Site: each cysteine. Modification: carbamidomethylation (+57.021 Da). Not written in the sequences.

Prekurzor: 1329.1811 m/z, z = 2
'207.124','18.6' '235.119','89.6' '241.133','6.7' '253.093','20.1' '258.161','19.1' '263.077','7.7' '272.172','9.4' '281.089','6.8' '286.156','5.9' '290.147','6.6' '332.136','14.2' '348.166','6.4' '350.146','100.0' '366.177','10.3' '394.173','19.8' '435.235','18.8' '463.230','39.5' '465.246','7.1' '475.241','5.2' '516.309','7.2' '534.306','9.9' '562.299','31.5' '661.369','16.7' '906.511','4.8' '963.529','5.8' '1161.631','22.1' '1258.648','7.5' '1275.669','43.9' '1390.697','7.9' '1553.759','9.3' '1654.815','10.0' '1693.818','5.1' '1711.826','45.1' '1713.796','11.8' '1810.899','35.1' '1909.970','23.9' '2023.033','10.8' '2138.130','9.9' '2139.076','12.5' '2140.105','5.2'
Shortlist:
#1 WVPHDIVVGTYDNPTGYVQLIDR, 99%
Modifications: none
Calculated monoisotopic mass: 2656.3286 Da
Precursor mass error: +7.2 ppm
Explained intensity: 64%
Bonds covered: 14 of 22
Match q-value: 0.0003
Neutral mass: 2656.348 Da
Cleavage: one end was not made by the enzyme
Explained peaks: 350.15 [internal PHD], 1711.83 [y15], 1275.67 [y11], 463.23 [internal PHDI], 1810.90 [y16], 562.30 [internal PHDIV], 1909.97 [y17], 1161.63 [y10], 258.16 [a2], 661.37 [internal PHDIVV], 2023.03 [y18], 366.18 [internal HDI], 1654.82 [y14], 1553.76 [y13], 1390.70 [y12], 1258.65 [y11-NH3], 516.31 [y4], 465.25 [internal HDIV], 290.15 [y2], 286.16 [b2], 963.53 [y8], 1693.82 [y15-H2O], 906.51 [y7]

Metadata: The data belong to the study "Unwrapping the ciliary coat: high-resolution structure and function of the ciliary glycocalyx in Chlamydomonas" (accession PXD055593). The sample analysed here came from Chlamydomonas reinhardtii. Digested with trypsin. Data were collected with HCD fragmentation on Q Exactive HF.